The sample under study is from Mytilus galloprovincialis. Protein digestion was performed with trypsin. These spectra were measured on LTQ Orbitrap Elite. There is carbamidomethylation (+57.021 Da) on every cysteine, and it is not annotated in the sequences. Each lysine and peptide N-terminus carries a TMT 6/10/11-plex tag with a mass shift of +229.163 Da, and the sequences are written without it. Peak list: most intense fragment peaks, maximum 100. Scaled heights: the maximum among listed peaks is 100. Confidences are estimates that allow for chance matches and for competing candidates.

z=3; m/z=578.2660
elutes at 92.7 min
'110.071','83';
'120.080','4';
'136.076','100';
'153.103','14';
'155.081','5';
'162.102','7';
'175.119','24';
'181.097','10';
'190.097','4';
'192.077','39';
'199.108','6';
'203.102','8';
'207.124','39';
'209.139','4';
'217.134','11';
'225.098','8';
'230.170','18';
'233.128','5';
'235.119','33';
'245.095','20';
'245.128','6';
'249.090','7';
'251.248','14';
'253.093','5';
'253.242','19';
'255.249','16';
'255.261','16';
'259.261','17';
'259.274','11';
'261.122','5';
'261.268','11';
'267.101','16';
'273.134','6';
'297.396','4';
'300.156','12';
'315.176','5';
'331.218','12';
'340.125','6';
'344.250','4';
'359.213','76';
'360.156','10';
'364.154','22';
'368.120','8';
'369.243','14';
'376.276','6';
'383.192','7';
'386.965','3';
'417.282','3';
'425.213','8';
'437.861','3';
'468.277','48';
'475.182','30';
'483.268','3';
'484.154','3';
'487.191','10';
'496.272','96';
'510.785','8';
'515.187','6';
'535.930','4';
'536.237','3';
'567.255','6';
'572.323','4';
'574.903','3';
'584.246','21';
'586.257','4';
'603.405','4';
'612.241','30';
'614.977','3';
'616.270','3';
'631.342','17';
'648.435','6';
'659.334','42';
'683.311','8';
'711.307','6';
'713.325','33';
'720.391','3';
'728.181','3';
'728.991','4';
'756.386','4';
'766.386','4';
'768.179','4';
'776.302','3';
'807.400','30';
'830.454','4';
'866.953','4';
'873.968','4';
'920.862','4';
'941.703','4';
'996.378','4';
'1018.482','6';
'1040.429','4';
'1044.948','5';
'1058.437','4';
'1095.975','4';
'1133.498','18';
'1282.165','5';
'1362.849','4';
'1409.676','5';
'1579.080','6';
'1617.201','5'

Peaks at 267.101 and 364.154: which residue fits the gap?
That is a gap of 97.053, so it matches proline (P) (residue mass 97.053).

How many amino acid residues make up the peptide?
12 residues.

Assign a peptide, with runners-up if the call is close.
EHYPFDDHVPM[Oxidation]T
Conf.: 99%
Also possible: nothing close

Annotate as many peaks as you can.
ion	m/z
Imm-H	110.07
Imm-F	120.08
Imm-Y	136.08
y2-CH4SO	203.10
PF-CO internal	217.13
DH-CO internal	225.10
intact tag	230.17
YP-CO internal	233.13
PM[Oxidation] internal	245.10
PF internal	245.13
y2-H2O	249.09
DH internal	253.09
YP internal	261.12
y2	267.10
y3-CH4SO	300.16
a1	331.22
b1	359.21
PFD internal	360.16
y3	364.15
DDH internal	368.12
a2	468.28
PFDD internal	475.18
b2	496.27
FDDH internal	515.19
b7++	567.26
PFDDH internal	612.24
a3	631.34
b3	659.33
PFDDHV internal	711.31
b4	756.39
b6	1018.48
b7	1133.50

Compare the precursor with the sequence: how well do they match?
The deviation from the calculated m/z of 578.2661 is -0.2 ppm.

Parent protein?
2-oxoisovalerate dehydrogenase subunit alpha (MGAL_10B037925, A0A8B6FVV4), residues 418 to 429.